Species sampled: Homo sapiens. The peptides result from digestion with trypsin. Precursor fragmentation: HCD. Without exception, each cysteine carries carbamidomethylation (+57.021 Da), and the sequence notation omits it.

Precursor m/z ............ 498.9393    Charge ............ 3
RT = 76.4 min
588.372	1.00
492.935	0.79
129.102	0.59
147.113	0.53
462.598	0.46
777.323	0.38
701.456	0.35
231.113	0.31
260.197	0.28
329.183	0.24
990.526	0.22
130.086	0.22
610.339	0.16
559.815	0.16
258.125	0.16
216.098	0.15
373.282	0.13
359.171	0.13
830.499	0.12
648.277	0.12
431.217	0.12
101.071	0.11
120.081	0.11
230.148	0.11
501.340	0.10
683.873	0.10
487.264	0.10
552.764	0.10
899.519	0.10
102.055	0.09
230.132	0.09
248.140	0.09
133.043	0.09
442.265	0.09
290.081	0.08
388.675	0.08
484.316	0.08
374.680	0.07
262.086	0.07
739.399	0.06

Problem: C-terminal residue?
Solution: K (lysine).

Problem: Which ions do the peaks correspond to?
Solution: [(147.113, "y_1 +K"), (260.197, "y_2 +L"), (373.282, "y_3 +L"), (501.340, "y_4 +Q"), (588.372, "y_5 +S"), (701.456, "y_6 +L"), (830.499, "y_7 +E"), (990.526, "y_8 +C"), (559.815, "y_9^2 +K"), (610.339, "y_10^2 +T"), (683.873, "y_11^2 +F"), (129.102, "y_1-18"), (130.086, "y_1-17"), (484.316, "y_4-17"), (258.125, "b_2-18"), (359.171, "b_3-18"), (487.264, "b_4-18"), (648.277, "b_5-17"), (777.323, "b_6-17"), (388.675, "b_6-18^2"), (552.764, "b_9-18^2"), (101.071, "a_1"), (248.140, "a_2"), (492.935, "prec-18^3"), (216.098, "SQ internal"), (230.148, "TK internal"), (262.086, "CE-28 internal"), (290.081, "CE internal"), (329.183, "LSQ internal"), (442.265, "LSQL internal"), (102.055, "imm E"), (120.081, "imm F"), (133.043, "imm C(cam)")]

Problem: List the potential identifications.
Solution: QFTKCELSQLLK
Certainty: secure, 99%

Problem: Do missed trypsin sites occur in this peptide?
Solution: 1, on the C-terminal side of K4.